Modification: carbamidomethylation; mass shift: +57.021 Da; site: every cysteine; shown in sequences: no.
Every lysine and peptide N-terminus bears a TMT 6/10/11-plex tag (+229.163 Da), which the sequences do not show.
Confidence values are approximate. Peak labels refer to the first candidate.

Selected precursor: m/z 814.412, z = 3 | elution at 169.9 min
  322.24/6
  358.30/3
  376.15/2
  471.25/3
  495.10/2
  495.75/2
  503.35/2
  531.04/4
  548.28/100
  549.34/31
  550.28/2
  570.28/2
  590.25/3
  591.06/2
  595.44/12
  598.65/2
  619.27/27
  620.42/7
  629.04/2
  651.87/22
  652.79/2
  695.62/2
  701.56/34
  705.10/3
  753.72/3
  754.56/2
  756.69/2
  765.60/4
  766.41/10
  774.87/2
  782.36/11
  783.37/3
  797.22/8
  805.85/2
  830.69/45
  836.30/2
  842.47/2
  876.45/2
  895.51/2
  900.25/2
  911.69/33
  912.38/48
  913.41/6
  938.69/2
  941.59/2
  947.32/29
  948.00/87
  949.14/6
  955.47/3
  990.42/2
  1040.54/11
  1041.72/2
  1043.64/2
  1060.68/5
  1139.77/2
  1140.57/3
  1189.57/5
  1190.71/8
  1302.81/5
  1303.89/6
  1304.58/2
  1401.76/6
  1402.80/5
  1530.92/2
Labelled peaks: {"y2 +FR": 322.24, "y4 +PE": 548.28, "y5 +A": 619.27, "y6 +Y": 782.36, "y8 +EE": 1040.54, "b3 +NFV": 590.25, "b6 +DGN": 876.45, "b9 +LAE": 1189.57, "b9 2+": 595.44, "b10 +I": 1302.81, "b10 2+": 651.87, "b11 +V": 1401.76, "b11 2+": 701.56, "b12 +E": 1530.92, "b13 2+ +E": 830.69, "b14 2+ +Y": 912.38, "b15 2+ +A": 947.32, "b15-H2O 2+": 938.69, "y4 isotope": 549.34, "b3 isotope": 591.06, "y5 isotope": 620.42, "y8 isotope": 1041.72, "b11 isotope": 1402.80}
Peptide candidates:
1. NFVDGNLAEIVEEYAPEFR (0.99)
Molecular formula: C108[13C]4H166N25[15N]O35; Theoretical neutral mass: 2440.2113 Da; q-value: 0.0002; Protein: Mod5 protein sorting/negative effector of RNA Pol III synthesis (PAPYR_8998, A0ABQ8U9D3); Protein positions: 112-130; Measured neutral mass: 2440.214 Da; Order not shown by the fragments: N1-V3, D4-N6, L7-E9, P16-E17, F18-R19

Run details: The material is from Paratrimastix pyriformis. Sample details: material: cells; tmt channels: differential centrifugation subcellular fractions (LOPIT). Proteins were cut into peptides with trypsin. The spectra come from Orbitrap Fusion, and fragmentation was by CID. Fragment m/z values are accurate only to about 0.5.